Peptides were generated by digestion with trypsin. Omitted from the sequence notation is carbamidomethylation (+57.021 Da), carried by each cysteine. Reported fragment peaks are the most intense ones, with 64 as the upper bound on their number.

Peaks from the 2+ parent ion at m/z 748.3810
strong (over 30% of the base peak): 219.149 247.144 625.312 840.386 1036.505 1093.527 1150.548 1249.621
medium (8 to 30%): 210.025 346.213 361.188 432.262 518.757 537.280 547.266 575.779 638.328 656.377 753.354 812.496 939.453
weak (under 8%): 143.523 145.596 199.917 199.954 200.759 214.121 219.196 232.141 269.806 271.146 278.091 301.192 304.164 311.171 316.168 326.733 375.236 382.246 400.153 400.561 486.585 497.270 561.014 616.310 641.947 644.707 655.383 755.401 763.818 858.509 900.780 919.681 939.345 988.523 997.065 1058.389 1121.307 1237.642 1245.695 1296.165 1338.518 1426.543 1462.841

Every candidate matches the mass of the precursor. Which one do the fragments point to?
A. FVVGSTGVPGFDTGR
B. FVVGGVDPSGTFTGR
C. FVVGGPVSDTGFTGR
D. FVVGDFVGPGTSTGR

C, peptide FVVGGPVSDTGFTGR. b and y ions with a match: 9 for A, 12 for B, 17 for C and 9 for D.

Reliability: 0.99
Peak identities: 232.14: y_2, 537.28: y_5, 638.33: y_6, 753.35: y_7, 840.39: y_8, 939.45: y_9, 1036.51: y_10, 518.76: y_10^2+, 1093.53: y_11, 547.27: y_11^2+, 1150.55: y_12, 575.78: y_12^2+, 1249.62: y_13, 625.31: y_13^2+, 247.14: b_2, 346.21: b_3, 656.38: b_7, 616.31: y_13-18^2+, 219.15: a_2, 214.12: internal VGG, 311.17: internal VGGP